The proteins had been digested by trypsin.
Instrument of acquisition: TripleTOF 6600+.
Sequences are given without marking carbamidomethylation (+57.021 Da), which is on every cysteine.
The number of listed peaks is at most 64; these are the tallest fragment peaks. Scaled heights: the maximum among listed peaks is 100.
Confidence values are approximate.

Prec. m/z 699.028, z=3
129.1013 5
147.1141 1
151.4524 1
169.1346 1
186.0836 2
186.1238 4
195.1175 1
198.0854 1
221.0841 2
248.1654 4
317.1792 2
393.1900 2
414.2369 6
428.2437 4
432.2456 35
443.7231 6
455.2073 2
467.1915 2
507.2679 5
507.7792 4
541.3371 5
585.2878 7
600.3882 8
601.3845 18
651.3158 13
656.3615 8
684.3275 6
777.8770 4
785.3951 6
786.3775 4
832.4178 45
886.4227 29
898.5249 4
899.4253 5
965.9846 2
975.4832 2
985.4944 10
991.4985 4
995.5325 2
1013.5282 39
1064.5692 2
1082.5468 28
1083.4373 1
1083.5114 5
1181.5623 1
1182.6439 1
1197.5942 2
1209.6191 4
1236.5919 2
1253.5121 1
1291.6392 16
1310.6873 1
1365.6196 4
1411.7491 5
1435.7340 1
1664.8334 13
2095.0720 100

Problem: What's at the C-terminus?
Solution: Lysine, i.e. K.

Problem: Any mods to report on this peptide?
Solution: The answer is no.

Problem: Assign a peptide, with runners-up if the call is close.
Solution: IGKELDNKDPVTTHDPSTK
Reliability: 99%

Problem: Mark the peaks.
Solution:
y1 +K	147.1141
y2 +T	248.1654
y4 +PS	432.2456
y6 +HD	684.3275
y7^2+ +T	393.1900
y8 +T	886.4227
y8^2+	443.7231
y9 +V	985.4944
y10 +P	1082.5468
y11 +D	1197.5942
y14^2+ +DNK	777.8770
y18^2+	991.4985
b4	428.2437
b5 +L	541.3371
b6 +D	656.3615
b9 +NKD	1013.5282
b9^2+	507.2679
b12 +PVT	1310.6873
b13 +T	1411.7491
b15^2+ +HD	832.4178
y1-H2O	129.1013
y3-H2O	317.1792
y4-H2O	414.2369
b9-H2O	995.5325
b18-H2O^2+	965.9846
p	2095.0720
int. GK	186.1238